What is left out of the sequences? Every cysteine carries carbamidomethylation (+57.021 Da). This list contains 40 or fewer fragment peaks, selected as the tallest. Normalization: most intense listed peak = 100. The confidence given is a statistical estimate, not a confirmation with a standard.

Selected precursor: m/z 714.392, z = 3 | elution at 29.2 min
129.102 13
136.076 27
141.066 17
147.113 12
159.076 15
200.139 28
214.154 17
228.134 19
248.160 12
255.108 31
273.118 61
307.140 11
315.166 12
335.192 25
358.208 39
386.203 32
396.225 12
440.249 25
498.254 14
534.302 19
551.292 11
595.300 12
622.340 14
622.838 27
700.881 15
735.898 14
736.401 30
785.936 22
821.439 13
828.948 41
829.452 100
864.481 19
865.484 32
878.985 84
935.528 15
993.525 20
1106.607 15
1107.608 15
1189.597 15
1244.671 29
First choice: GTNLVSVAGVHIEPLGVYSTK
How sure: very strong, 99%
Modified residues: none; Elemental formula: C96H157N25O30; Matched intensity: 48%; Cleavages seen: 13 of 20; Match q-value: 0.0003; Observed mass: 2140.154 Da; Order not shown by the fragments: G1-T2, S6-V7, A8-V10, P14-V17
Peak annotations:
* 129.102 = y(1)-H2O
* 136.076 = imm(Y)
* 141.066 = b(2)-H2O
* 147.113 = y(1)
* 159.076 = b(2)
* 228.134 = internal VAG
* 248.160 = y(2)
* 255.108 = b(3)-H2O
* 273.118 = b(3)
* 315.166 = internal SVAG
* 335.192 = y(3)
* 358.208 = a(4)
* 386.203 = b(4)
* 498.254 = y(4)
* 622.340 = y(11)++
* 735.898 = y(14)++
* 828.948 = y(16)++
* 864.481 = y(8)
* 993.525 = y(9)
* 1106.607 = y(10)
* 1107.608 = y(10) isotope

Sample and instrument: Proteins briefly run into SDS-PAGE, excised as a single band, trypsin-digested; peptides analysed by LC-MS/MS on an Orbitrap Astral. Conditions of this sample: material: biological traces on historical clothing; extract: SDS-PAGE single band, trypsin digest. Protease for the digest: trypsin. Instrument used: Orbitrap Astral.